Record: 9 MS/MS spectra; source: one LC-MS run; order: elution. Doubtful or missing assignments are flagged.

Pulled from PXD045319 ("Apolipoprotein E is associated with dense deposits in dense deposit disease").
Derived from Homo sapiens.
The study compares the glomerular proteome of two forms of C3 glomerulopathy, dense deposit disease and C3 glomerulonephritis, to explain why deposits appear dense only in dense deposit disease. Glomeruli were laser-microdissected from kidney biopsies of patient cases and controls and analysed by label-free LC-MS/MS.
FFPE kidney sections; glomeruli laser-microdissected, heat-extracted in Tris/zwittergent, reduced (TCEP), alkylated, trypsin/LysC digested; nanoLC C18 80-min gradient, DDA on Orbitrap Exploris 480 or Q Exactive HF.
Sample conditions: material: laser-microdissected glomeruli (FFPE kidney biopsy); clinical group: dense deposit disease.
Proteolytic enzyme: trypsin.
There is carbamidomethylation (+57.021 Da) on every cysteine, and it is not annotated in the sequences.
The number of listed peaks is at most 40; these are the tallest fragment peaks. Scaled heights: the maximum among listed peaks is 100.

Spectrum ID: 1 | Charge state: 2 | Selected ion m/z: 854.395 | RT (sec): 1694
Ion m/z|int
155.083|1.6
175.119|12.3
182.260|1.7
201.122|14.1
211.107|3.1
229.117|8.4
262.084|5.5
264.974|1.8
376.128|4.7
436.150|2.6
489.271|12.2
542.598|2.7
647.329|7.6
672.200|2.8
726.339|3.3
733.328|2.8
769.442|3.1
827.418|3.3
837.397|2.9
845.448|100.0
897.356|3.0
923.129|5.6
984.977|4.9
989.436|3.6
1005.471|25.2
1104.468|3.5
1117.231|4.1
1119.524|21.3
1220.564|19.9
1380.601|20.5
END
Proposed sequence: EVVCTNCPTGTTGK[+27.9949]R, probable, 90%
Formula: C67H114N22O26S2
Cleavages seen: 8 of 14
Organism: Homo sapiens
Annotated peaks:
y8	845.448
y9	1005.471
y10	1119.524
y12	1380.601
y11	1220.564
a2	201.122
y1	175.119
y4	489.271
b2	229.117
int(CT)	262.084
int(CTN)	376.128
b2-H2O	211.107

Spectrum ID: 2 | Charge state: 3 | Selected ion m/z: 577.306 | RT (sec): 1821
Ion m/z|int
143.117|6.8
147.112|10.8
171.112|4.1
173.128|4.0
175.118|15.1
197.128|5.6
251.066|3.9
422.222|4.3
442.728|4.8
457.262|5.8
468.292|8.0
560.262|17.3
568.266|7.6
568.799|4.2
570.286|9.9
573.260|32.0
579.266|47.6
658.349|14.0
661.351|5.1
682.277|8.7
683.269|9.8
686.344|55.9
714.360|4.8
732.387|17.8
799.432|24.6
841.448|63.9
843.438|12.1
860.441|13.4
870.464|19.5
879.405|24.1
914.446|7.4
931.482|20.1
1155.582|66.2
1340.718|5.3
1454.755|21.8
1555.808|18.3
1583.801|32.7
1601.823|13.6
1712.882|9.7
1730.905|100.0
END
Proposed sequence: ASREEILAQAK[+14.0157]ENEK, favoured, 65% or ASREEILAQAKE[+14.0157]NEK, outside chance, 15% or ASREEILAQAKENE[+14.0157]K, outside chance, 5%
Organism: Homo sapiens
Annotated peaks for the leading candidate:
b6	686.344
b14	1583.801
b5	573.260
b7	799.432
b13	1454.755
y8	931.482
b8	870.464
a14	1555.808
y6	732.387
a6	658.349
y7	860.441
y1	147.112
y8-NH3	914.446
b12	1340.718
y5	661.351

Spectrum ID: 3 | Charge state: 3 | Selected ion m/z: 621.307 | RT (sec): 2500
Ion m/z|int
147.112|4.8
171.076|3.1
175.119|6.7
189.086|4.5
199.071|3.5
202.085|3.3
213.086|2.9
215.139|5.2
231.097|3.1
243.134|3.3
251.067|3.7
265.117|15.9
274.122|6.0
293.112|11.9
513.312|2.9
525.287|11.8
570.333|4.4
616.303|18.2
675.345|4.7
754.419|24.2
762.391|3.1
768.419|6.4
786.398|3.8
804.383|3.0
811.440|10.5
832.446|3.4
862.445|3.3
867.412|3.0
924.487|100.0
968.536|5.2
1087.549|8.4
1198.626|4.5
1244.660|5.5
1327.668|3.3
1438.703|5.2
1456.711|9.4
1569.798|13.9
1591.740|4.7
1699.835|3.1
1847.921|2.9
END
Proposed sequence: YEIEETETVTK[+14.0157]SYQK, favoured, 80%
Annotated peaks:
a2	265.117
y13	1569.798
b2	293.112
y12	1456.711
y6	768.419
y8	968.536
y12-H2O	1438.703
y1	147.112
y10	1198.626
y11	1327.668

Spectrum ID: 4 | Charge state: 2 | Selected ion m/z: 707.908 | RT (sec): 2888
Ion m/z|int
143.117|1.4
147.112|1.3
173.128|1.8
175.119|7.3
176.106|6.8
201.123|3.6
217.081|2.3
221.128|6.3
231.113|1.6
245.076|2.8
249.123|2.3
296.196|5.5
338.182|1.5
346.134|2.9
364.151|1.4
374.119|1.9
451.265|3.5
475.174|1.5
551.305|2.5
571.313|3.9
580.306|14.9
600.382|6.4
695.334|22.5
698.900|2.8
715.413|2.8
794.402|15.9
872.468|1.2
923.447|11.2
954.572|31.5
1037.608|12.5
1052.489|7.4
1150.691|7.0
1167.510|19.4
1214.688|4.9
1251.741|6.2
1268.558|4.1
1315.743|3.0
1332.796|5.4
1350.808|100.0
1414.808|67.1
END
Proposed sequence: VTIM[+15.9949]PK[+14.0157]DIQLAR, probable, 85%
Formula: C62H111N17O18S
Cleavages seen: 7 of 11
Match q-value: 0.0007
Annotated peaks:
precursor	1414.808
y8	954.572
y9-CH4SO	1037.608
y1	175.119
y10-CH4SO	1150.691
y5	600.382
y11-CH4SO	1251.741
b3-H2O	296.196
y10	1214.688
b2	201.123
y11	1315.743
y6	715.413
precursor-H2O^2	698.900
y9^2	551.305
a2	173.128

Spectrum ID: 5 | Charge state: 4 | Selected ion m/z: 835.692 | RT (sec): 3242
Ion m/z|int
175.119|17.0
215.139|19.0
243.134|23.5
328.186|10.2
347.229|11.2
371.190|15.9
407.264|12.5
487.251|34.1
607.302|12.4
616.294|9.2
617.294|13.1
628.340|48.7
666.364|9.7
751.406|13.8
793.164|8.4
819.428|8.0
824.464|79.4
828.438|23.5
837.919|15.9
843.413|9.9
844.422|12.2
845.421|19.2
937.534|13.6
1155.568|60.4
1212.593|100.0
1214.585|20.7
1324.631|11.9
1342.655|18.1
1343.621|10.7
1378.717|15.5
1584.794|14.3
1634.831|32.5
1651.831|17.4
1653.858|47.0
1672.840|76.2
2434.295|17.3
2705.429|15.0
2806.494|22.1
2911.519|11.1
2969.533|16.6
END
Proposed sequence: LEQYTSAIEGTKSAKPTK[+27.9949]PAASDLPVPAEGVR, outside chance, 15% or LEQYTSAIEGTK[+27.9949]SAKPTKPAASDLPVPAEGVR, outside chance, 10% or LEQYTSAIEGTKSAK[+27.9949]PTKPAASDLPVPAEGVR, outside chance, 10%
Annotated peaks for the leading candidate:
y8	824.464
y6	628.340
b2	243.134
y28	2806.494
a2	215.139
y24	2434.295
y1	175.119
y29	2969.533
b3	371.190
y14	1378.717
y27	2705.429
y9	937.534
b5-H2O	617.294
int(LPVP)	407.264
b16-NH3^2	844.422

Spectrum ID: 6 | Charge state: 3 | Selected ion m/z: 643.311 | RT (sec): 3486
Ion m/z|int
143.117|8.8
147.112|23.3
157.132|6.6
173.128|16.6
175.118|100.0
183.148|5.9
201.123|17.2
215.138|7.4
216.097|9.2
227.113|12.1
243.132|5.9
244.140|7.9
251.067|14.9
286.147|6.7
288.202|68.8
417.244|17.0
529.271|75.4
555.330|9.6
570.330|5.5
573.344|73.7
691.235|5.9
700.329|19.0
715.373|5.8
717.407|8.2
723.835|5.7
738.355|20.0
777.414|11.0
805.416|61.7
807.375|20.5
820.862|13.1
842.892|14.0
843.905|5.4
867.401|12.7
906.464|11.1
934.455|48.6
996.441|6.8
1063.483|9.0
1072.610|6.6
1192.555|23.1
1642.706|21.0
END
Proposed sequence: SRLGDLYEEEM[+31.9898]RELR, probable, 85%
Formula: C79H130N24O30S
Cleavages seen: 8 of 14
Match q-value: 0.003
Organism: Homo sapiens
Annotated peaks:
y1	175.118
b5	529.271
y4	573.344
y2	288.202
b7	805.416
b8	934.455
y10^2	700.329
y3	417.244
y13^2	842.892
b13^2	820.862
b2-NH3	227.113
a8	906.464
y4-H2O	555.330
b2	244.140
int(EL-CO)	215.138
int(EL)	243.132

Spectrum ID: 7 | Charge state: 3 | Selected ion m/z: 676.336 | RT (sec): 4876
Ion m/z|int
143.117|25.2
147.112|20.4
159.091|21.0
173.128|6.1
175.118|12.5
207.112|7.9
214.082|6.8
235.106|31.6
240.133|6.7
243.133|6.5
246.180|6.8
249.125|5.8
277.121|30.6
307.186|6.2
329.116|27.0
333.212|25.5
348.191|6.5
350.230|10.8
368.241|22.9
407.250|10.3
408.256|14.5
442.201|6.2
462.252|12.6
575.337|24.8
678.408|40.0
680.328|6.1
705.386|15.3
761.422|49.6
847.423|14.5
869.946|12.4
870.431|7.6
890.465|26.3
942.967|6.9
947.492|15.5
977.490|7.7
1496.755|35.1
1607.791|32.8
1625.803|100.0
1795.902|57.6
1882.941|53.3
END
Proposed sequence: GSSGLEEK[+14.0157]TFSEWLESVK, uncertain, 60% or GSSGLEE[+14.0157]KTFSEWLESVK, outside chance, 15% or GSSGLE[+14.0157]EKTFSEWLESVK, outside chance, 10%
Organism: Homo sapiens
Annotated peaks for the leading candidate:
y13	1625.803
y15	1795.902
y16	1882.941
y6	761.422
y12	1496.755
y13-H2O	1607.791
int(FS)	235.106
y7	890.465
y3	333.212
y5	575.337
Imm-W	159.091
y1	147.112
y4	462.252
y14^2	869.946
int(FS-CO)	207.112
y8	977.490
b3-H2O	214.082
y2	246.180
int(LE)	243.133
int(TF)	249.125

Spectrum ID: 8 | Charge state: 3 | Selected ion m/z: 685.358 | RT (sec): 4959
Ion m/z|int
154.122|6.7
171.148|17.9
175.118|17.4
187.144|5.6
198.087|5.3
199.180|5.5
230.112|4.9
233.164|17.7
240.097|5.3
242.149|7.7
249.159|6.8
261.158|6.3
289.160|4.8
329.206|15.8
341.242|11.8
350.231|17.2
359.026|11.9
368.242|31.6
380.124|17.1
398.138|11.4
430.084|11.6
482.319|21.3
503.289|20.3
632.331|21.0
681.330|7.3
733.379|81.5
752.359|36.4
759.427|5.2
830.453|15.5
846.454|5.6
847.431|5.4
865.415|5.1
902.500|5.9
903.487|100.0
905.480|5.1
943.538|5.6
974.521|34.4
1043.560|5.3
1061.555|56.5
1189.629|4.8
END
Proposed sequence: FSM[+31.9898]LVAAIQSAGLTETLNR, probable, 85%
Formula: C88H148N24O30S
Cleavages seen: 13 of 18
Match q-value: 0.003
Organism: Homo sapiens
Annotated peaks:
y8	903.487
y6	733.379
y10	1061.555
b7	752.359
y9	974.521
y5	632.331
y4	503.289
y1	175.118
b3-H2O	380.124
b3	398.138
int(IQ)	242.149
b6	681.330
y7	846.454
b8-H2O	847.431
y10-H2O	1043.560
y2	289.160
y11	1189.629

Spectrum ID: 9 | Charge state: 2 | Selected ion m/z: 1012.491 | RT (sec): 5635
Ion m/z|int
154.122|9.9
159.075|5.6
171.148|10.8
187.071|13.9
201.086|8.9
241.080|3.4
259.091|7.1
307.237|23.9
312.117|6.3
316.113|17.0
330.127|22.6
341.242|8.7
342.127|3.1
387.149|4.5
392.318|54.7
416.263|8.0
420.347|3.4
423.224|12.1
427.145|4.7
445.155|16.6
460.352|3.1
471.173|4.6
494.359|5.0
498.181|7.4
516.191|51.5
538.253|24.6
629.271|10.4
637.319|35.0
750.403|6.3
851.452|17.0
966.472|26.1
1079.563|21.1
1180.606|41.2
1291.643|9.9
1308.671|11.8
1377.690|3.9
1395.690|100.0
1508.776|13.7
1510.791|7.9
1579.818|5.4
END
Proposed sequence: DAEEAISQTIDTIVDM[+31.9898]IK, probable, 90%
Formula: C84H142N20O35S
Cleavages seen: 14 of 17
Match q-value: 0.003
Organism: Homo sapiens
Annotated peaks:
y12	1395.690
b5	516.191
y10	1180.606
y5	637.319
y8	966.472
y4	538.253
int(AEE)	330.127
y9	1079.563
y7	851.452
b3	316.113
b4	445.155
b2	187.071
y13	1508.776
y3	423.224
y11	1308.671
b6	629.271
y11-NH3	1291.643
int(AE)	201.086
b5-H2O	498.181
int(EE)	259.091
int(AEE-H2O)	312.117
y6	750.403
a2	159.075
y14	1579.818
b4-H2O	427.145
y12-H2O	1377.690
int(EE-H2O)	241.080